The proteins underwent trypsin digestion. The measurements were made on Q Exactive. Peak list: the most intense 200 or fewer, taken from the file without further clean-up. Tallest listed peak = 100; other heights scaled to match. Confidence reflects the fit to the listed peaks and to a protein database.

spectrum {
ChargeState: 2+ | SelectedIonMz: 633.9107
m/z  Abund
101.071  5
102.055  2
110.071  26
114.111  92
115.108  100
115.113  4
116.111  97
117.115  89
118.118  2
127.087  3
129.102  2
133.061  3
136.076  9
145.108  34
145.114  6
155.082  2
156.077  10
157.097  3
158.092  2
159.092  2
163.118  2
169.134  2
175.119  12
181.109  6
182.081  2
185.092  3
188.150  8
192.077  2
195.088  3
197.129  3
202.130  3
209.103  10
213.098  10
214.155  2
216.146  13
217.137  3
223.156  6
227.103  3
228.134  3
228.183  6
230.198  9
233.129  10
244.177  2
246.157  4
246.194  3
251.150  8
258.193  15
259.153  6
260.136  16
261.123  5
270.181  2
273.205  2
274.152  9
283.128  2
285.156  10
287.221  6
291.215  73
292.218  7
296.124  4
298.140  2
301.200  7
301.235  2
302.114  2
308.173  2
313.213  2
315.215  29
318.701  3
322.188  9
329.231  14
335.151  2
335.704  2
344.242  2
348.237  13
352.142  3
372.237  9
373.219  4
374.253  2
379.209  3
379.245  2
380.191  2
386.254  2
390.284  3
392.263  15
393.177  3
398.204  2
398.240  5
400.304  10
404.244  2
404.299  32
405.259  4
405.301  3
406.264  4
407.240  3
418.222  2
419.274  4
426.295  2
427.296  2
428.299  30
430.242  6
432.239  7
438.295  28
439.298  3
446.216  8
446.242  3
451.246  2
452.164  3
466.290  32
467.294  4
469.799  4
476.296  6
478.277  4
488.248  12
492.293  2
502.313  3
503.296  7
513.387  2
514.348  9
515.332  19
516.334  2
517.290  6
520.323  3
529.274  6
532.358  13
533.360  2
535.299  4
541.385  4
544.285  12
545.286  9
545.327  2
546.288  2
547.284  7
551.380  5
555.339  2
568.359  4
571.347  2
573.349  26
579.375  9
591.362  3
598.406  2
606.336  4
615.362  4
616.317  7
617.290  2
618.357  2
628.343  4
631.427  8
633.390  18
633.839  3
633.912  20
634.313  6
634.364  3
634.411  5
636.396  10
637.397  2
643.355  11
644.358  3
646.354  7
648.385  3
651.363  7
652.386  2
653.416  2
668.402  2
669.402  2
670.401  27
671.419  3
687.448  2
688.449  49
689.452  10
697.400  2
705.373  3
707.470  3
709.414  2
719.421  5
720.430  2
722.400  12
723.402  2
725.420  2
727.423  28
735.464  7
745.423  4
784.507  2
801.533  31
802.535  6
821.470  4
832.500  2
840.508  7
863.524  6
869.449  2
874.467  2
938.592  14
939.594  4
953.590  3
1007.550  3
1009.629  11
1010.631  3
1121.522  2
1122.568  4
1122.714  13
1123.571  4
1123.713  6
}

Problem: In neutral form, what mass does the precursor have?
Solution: Applying (m/z − 1.00728) × 2 yields 1265.807 Da.

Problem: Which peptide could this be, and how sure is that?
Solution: (itraq4)-LAHLGVQIK(itraq4)
Probability correct: 99%

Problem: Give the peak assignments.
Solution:
291.22 y1
404.30 y2
532.36 y3
631.43 y4
688.45 y5
801.53 y6
938.59 y7
469.80 y7^2+
1009.63 y8
258.19 b1
329.23 b2
466.29 b3
579.38 b4
636.40 b5
318.70 b5^2+
735.46 b6
863.52 b7
273.21 y1-H2O
514.35 y3-H2O
515.33 y3-NH3
671.42 y5-NH3
784.51 y6-NH3
230.20 a1
301.24 a2
438.30 a3
551.38 a4
707.47 a6
633.91 p^2+
270.18 internal-LGV
285.16 internal-GVQ
308.17 internal-HLG
322.19 internal-AHL
379.21 internal-AHLG
398.24 internal-LGVQ
407.24 internal-HLGV
101.07 Q immonium
110.07 H immonium
145.11 whole tag
114.11 tag reporter
115.11 tag reporter
115.11 tag reporter
116.11 tag reporter
117.12 tag reporter
118.12 tag reporter 13C
292.22 y1 13C
405.30 y2 13C
439.30 a3 13C
467.29 b3 13C
516.33 y3-NH3 13C
533.36 y3 13C
634.41 p^2+ 13C
637.40 b5 13C
689.45 y5 13C
802.54 y6 13C
939.59 y7 13C
1010.63 y8 13C

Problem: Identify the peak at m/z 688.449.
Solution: That's y5 at m/z 688.449, in other words the last 5 residues (GVQIK), charge 1+.